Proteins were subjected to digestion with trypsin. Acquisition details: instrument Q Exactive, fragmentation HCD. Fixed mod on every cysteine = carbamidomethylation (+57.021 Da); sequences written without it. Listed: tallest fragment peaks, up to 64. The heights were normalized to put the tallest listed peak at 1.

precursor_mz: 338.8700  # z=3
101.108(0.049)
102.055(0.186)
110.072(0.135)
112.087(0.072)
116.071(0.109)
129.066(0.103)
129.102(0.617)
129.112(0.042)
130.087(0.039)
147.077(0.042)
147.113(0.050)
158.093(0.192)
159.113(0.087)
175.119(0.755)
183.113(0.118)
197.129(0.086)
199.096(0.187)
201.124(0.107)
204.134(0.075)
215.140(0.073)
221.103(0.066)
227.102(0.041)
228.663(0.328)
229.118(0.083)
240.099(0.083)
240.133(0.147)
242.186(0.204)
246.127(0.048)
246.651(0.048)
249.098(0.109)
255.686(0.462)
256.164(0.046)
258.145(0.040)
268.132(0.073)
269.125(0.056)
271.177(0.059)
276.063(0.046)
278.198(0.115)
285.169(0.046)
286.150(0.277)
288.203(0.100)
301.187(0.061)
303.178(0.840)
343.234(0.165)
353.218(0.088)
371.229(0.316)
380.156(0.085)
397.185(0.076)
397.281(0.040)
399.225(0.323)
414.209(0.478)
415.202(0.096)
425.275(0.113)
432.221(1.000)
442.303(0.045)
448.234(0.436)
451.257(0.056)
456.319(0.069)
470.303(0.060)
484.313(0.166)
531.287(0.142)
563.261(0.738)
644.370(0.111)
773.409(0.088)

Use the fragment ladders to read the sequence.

The precursor appears at m/z 338.8700 with charge 3+; its neutral mass is 1013.588 Da.

y ions, from the C-terminus, starting at water plus a proton (19.018):
y1 175.119: +156.101 = R
y2 303.178: +128.059 = Q
y3 432.221: +129.043 = E
y4 531.287: +99.066 = V
y5 644.370: +113.083 = L/I
y6 773.409: +129.039 = E
Step from the last y ion to MH+: 241.19 = possibly K + L/I (order not shown)

b series, N-terminal end first, starting from the mass of a proton (1.007):
b2 242.186: +241.179 = possibly K + L/I (order not shown)
b3 371.229: +129.043 = E
b4 484.313: +113.084 = L/I

Reading, N- to C-terminus: [gap 241.179]ELVEQR (unresolved stretches are given as masses). Mass does not tell L from I, so L stands for either.

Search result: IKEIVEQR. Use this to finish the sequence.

241.179: IK, 241.179 by calculation
Its calculated mass is 1013.587 Da, and the precursor gives 1013.588.

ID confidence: high
Ions assigned: 432.221 [y3]; 303.178 [y2]; 175.119 [y1]; 414.209 [y3-H2O]; 371.229 [b3]; 286.150 [y2-NH3]; 242.186 [b2]; 158.093 [y1-NH3]; 102.055 [imm(E)]; 484.313 [b4]; 343.234 [a3]; 240.133 [int. KE-H2O]; 531.287 [y4]; 644.370 [y5]; 201.124 [int. VE-CO]; 353.218 [b3-H2O]; 773.409 [y6]; 229.118 [int. VE]; 112.087 [imm(R-NH3)]; 456.319 [a4]; 451.257 [y7^2]; 101.108 [imm(K)]; 285.169 [y2-H2O]; 258.145 [int. KE]